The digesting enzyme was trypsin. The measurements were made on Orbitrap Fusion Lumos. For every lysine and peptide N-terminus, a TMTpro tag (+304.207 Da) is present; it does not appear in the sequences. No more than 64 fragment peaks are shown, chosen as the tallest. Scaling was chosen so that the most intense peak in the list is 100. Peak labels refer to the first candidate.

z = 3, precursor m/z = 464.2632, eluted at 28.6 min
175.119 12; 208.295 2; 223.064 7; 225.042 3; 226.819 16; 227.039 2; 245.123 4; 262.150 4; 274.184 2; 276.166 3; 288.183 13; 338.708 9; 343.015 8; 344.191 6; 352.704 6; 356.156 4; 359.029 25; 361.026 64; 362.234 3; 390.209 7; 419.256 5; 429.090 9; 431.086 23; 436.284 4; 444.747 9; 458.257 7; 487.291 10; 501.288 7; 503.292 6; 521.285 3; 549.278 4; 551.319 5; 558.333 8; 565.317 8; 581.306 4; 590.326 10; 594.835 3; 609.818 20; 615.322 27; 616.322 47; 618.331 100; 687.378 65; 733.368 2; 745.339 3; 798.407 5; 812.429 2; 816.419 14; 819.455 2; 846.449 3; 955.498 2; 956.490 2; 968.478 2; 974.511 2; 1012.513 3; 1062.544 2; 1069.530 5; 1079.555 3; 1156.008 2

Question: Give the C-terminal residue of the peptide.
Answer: R (arginine).

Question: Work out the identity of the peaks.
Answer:
175.119	y1 +R
262.150	y2 +S
390.209	y3 +Q
503.292	y4 +L
590.326	y5 +S
687.378	y6 +P
344.191	y6^2
816.419	y7 +E
362.234	b1 +G
419.256	b2 +G
288.183	b3^2 +R
352.704	b4^2 +E
444.747	b6^2 +PS
501.288	b7^2 +L
565.317	b8^2 +Q
245.123	y2-NH3
798.407	y7-H2O
955.498	y8-NH3
1012.513	y9-NH3
558.333	b3-NH3
458.257	p-H2O^3

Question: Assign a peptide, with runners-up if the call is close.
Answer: GGREPSLQSR
Confidence: 99%

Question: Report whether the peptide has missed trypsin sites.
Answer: It contains 1, located after R3.